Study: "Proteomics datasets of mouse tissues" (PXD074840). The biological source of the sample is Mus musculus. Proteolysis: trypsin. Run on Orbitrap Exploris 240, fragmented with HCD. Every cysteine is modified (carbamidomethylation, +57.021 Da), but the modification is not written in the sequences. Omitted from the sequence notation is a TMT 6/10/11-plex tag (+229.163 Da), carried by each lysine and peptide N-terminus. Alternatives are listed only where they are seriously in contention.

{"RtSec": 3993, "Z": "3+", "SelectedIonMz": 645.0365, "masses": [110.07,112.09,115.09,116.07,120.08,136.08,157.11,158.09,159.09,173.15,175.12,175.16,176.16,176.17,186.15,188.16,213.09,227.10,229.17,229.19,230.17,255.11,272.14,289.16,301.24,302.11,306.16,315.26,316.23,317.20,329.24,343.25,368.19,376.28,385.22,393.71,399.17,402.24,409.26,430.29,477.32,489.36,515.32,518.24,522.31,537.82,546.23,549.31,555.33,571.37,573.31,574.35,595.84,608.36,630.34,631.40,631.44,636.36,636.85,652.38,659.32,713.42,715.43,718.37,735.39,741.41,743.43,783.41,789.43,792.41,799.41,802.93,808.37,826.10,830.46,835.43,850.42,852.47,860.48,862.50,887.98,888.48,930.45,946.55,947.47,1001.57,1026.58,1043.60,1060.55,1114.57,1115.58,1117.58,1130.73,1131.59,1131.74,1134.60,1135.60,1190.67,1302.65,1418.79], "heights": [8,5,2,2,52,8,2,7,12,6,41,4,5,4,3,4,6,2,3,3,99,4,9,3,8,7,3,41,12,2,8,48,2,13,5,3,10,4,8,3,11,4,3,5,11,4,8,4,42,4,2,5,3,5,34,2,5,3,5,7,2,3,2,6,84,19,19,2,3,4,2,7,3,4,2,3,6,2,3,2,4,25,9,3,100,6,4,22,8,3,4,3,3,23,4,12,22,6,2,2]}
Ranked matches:
1. VWDLFPEADKVR: very strong
Modifications: only the fixed ones; Chemical formula: C85[13C]8H143N19[15N]2O23; Explained intensity: 36%; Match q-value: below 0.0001; From protein: Eukaryotic translation initiation factor 3 subunit C (Eif3c, Q8R1B4); Residues: 763-774; Species: Mus musculus; Neutral mass: 1932.088 Da; Residues whose order the peaks leave open: A8-D9
What each peak is: 112.09 = immonium R-NH3; 120.08 = immonium F; 157.11 = y1-H2O; 158.09 = y1-NH3; 159.09 = immonium W; 175.12 = y1; 230.17 = cleaved tag; 301.24 = a1; 316.23 = y3^2; 329.24 = b1; 409.26 = y5^2; 515.32 = b2; 522.31 = y7^2; 595.84 = y8^2; 630.34 = b3; 631.44 = y3; 652.38 = y9^2; 715.43 = a4; 743.43 = b4; 802.93 = y11^2; 830.46 = b10^2; 946.55 = y6; 1026.58 = y7-NH3; 1043.60 = y7; 1190.67 = y8; 1302.65 = b9; 1418.79 = y10
Probable co-eluting peptide: IPDWFLNR (2+, m/z 645.36): 289.16 = y2; 402.24 = y3; 549.31 = y4; 555.33 = b3; 735.39 = y5; 741.41 = b4; 850.42 = y6; 888.48 = b5; 947.47 = y7; 1001.57 = b6